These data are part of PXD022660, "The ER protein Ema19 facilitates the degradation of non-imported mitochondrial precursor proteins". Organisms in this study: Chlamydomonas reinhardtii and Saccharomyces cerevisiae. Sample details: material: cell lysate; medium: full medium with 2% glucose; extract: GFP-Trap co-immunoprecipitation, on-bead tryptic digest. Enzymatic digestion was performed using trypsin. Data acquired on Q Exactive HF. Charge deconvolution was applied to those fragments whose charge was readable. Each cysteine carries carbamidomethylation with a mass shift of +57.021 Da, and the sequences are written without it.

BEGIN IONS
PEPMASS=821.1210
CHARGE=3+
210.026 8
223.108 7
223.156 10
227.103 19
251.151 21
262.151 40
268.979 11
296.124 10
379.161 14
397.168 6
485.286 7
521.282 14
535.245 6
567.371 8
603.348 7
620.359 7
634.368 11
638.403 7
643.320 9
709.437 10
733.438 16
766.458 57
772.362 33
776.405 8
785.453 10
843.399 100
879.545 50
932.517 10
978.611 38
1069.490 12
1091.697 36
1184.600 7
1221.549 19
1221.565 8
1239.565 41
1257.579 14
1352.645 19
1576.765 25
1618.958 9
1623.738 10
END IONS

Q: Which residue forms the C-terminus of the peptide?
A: Lysine, symbol K.

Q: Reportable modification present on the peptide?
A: No reportable modification.

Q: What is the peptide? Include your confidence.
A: HLYSAAEAPESTILVIGAAHALVK, probability 0.99

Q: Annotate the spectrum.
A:
223.156 a2
227.103 int PE
251.151 b2
638.403 y6
643.320 b6
709.437 y7
766.458 y8
772.362 b7
843.399 b8
879.545 y9
978.611 y10
1069.490 b10
1091.697 y11
1239.565 b12-H2O
1257.579 b12
1352.645 b13-H2O
1618.958 y16

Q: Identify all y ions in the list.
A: y6, y7, y8, y9, y10, y11 and y16.

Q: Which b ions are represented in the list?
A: b2, b6, b7, b8, b10 and b12.

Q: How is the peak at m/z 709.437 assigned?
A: The identity of the m/z 709.437 peak is y7: the last 7 residues (AAHALVK), charge 1+.

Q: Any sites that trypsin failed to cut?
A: It has none.